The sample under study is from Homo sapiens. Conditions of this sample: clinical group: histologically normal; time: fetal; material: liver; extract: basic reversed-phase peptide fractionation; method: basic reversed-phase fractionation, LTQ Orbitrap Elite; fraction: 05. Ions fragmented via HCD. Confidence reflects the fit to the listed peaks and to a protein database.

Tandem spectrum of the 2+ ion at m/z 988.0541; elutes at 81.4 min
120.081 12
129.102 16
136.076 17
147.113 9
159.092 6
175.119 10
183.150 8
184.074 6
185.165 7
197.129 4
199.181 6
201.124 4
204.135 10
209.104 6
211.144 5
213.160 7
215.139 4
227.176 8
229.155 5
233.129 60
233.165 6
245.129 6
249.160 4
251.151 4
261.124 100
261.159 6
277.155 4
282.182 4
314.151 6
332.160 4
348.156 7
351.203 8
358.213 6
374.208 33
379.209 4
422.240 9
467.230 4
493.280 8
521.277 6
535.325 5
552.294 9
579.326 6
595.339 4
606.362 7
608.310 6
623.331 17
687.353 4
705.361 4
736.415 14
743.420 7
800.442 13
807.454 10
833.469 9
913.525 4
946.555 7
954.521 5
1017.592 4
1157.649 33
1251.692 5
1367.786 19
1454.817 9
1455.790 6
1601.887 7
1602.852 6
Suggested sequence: PYIFSPIPFLGHAIAFGK
Posterior probability: 90%
Intensity explained: 76%
From protein: Lanosterol 14-alpha demethylase (CYP51A1, Q16850)
Protein positions: 68-85
Species: Homo sapiens
Peaks accounted for: 147.113 -> y1 | 204.135 -> y2 | 351.203 -> y3 | 422.240 -> y4 | 535.325 -> y5 | 606.362 -> y6 | 743.420 -> y7 | 800.442 -> y8 | 913.525 -> y9 | 1157.649 -> y11 | 579.326 -> y11²⁺ | 1367.786 -> y13 | 1454.817 -> y14 | 1601.887 -> y15 | 261.124 -> b2 | 374.208 -> b3 | 521.277 -> b4 | 608.310 -> b5 | 705.361 -> b6 | 129.102 -> y1-H2O | 687.353 -> b6-H2O | 233.129 -> a2 | 493.280 -> a4 | 183.150 -> int. PI-CO | 209.104 -> int. HA | 211.144 -> int. PI | 233.165 -> int. IF-CO | 245.129 -> int. PF | 249.160 -> int. YI-CO | 261.159 -> int. IF | 277.155 -> int. YI | 314.151 -> int. FSP-H2O | 332.160 -> int. FSP | 358.213 -> int. IPF | 379.209 -> int. LGHA | 552.294 -> int. PFLGH | 623.331 -> int. PFLGHA | 120.081 -> Imm-F | 136.076 -> Imm-Y